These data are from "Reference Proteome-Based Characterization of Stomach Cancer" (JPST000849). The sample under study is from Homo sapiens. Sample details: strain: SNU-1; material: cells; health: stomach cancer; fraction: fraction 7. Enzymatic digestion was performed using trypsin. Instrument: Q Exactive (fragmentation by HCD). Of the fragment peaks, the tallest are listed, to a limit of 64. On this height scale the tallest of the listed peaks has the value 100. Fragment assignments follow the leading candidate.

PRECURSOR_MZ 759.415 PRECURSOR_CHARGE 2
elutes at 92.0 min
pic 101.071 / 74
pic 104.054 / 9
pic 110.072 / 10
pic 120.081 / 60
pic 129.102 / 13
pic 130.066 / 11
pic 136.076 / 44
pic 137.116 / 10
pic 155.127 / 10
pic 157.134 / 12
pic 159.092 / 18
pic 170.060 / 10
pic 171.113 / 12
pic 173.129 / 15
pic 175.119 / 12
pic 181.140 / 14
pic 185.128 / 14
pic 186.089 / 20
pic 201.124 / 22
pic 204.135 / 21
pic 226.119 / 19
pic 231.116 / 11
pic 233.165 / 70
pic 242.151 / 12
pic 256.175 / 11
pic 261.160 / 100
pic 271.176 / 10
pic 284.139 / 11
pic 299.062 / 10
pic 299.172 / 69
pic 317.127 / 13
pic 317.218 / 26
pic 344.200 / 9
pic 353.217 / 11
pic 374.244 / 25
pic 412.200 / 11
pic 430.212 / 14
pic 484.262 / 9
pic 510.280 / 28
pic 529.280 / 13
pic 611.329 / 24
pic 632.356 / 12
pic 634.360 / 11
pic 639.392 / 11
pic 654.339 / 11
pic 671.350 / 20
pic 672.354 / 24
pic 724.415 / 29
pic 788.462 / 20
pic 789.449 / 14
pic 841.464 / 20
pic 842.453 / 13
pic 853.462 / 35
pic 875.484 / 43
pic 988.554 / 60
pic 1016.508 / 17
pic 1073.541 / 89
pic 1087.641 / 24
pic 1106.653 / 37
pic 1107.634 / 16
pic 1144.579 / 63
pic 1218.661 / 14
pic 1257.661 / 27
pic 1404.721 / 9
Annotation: y1 +R[Label:13C(6)] 181.140, y4 +PTM 510.280, y5 +T 611.329, y6 +L 724.415, y7 +E 853.462, y9 +GY 1073.541, y10 +A 1144.579, y11 +L 1257.661, y12 +F 1404.721, b2 +LF 261.160, b3 +L 374.244, a2 233.165, internal LA-CO 157.134, internal LA 185.128, internal LAG 242.151, M immonium 104.054, F immonium 120.081, Y immonium 136.076
Sequences that fit:
1. LFLAGYELTPTMR[Label:13C(6)]	fairly confident, 90%
Chemical formula: C64[13C]6H110N16O19S
Intensity explained: 43%
Organism: Homo sapiens